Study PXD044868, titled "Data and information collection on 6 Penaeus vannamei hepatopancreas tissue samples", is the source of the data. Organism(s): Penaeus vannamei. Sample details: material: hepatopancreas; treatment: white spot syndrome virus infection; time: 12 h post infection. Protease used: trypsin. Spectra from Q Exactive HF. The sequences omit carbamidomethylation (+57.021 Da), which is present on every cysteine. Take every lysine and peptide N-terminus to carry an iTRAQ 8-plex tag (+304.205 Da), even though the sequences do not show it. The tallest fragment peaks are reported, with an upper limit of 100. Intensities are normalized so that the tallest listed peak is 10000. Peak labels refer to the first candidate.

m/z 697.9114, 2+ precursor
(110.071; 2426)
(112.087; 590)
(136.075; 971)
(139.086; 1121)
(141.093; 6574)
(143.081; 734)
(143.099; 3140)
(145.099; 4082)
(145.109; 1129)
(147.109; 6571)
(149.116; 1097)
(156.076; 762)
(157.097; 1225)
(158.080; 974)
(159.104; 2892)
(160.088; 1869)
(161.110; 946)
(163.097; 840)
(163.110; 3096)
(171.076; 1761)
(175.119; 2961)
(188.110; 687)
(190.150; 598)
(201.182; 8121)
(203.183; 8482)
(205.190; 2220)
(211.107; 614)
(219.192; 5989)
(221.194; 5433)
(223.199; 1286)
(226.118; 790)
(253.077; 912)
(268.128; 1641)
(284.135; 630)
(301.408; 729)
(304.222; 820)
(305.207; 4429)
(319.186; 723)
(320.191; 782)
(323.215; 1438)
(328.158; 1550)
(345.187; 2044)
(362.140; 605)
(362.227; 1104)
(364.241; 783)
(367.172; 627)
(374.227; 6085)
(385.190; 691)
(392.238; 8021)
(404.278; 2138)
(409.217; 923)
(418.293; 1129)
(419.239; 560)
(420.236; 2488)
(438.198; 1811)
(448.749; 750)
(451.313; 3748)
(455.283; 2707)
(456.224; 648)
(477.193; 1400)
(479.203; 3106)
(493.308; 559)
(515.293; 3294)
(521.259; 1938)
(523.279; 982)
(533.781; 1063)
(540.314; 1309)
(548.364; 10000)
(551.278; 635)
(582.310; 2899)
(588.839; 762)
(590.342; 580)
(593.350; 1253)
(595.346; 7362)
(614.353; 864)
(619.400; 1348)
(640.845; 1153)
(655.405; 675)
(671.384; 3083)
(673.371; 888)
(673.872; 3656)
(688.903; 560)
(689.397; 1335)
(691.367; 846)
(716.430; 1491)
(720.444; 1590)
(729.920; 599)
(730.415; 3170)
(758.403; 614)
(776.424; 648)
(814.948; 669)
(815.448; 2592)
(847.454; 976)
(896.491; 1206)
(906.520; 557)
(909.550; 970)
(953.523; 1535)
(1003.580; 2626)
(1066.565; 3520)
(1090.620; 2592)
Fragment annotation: {"451.313": "y1", "548.364": "y2", "619.400": "y3", "720.444": "y4", "906.520": "y5", "1003.580": "y6", "392.238": "b1", "776.424": "b4", "847.454": "b5", "758.403": "b4-H2O", "364.241": "a1", "688.903": "parent-H2O++", "689.397": "parent-NH3++", "305.207": "cleaved tag"}
Proposed sequence: SPWTAPK
Confidence in the match: 99%
Chemical formula: C51[13C]14H103N15[15N]2O16
Calculated monoisotopic mass: 1393.8179 Da
Mass error: -6.9 ppm
Matched intensity: 18%
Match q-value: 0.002